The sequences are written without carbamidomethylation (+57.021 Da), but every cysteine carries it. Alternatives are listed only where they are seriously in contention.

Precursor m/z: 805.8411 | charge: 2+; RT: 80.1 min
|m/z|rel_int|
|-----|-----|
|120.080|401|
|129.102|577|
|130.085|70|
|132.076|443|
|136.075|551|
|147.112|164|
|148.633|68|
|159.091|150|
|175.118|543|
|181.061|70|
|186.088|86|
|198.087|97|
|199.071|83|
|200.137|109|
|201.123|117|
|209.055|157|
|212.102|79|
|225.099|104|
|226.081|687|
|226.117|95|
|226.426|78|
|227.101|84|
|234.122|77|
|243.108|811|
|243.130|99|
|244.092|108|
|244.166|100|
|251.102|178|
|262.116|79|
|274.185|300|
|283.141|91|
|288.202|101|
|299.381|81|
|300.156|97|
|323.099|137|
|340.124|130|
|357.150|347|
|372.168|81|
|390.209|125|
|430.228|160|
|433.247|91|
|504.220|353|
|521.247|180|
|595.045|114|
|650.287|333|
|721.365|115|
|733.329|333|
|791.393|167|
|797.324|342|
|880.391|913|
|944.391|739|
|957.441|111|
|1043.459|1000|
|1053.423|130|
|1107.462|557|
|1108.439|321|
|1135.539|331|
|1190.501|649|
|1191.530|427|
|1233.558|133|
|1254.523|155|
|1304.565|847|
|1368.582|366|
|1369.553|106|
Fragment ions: 120.080 (immonium F), 136.075 (immonium Y), 175.118 (y1), 225.099 (b2-H2O), 226.081 (b2-NH3), 234.122 (NF-CO internal), 243.108 (b2), 262.116 (NF internal), 340.124 (b3-NH3), 357.150 (b3), 390.209 (y3), 504.220 (b4), 521.247 (y4), 650.287 (y5), 733.329 (y6-CH4SO), 797.324 (y6), 880.391 (y7-CH4SO), 944.391 (y7), 1043.459 (y8-CH4SO), 1107.462 (y8), 1254.523 (y9), 1304.565 (y10-CH4SO), 1368.582 (y10)
Putative peptide: NQNFYFM[Oxidation]EMNTR [confident]
Molecular formula: C69H99N19O22S2
Theoretical neutral mass: 1609.6653 Da
Mass error: +1.4 ppm
Explained intensity: 60%
Backbone bonds with an ion: 9 of 11
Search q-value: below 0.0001
Precursor neutral mass: 1609.668 Da

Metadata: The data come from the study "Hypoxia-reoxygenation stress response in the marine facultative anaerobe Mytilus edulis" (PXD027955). Species of origin: Mytilus edulis. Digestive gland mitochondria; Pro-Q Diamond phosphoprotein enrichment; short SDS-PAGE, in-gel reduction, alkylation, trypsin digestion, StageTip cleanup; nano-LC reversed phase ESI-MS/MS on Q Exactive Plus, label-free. Conditions of this sample: material: digestive gland mitochondria; extract: phosphoprotein enrichment; treatment: normoxic control. Proteolysis was carried out with trypsin.